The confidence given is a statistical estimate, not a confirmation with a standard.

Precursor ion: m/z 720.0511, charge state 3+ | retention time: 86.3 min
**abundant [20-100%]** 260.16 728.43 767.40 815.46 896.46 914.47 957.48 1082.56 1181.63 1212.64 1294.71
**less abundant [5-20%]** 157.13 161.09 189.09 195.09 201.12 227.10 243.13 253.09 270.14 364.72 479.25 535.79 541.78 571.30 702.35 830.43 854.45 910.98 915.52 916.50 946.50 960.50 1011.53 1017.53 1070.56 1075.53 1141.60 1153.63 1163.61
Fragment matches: y8 at 728.43, y8++ at 364.72, y9 +S at 815.46, y10 +M at 946.50, y11 +A at 1017.53, b9 at 957.48, b9++ at 479.25, b10 +L at 1070.56, b10++ at 535.79, b11 +A at 1141.60, b11++ at 571.30, b12 +A at 1212.64, y2-NH3 at 201.12, PTA internal at 270.14
Plausible peptides:
* KGAILSEEELAAMSPTAAAVAK [90%]
Modifications: none
Formula: C93H160N24O32S
Precursor error: -1.7 ppm
Explained intensity: 33%
Observed mass: 2157.131 Da
Order taken from the database: K1-E9, P15-K22

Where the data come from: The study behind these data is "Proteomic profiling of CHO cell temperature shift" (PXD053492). Taxon: Cricetulus griseus. Sample conditions: strain: CHO-K1 (monoclonal antibody producing); material: cells; medium: SFM-II; treatment: temperature shift to 31 °C. The protease here was trypsin. Fragmentation was carried out by HCD, with Orbitrap Eclipse as the instrument.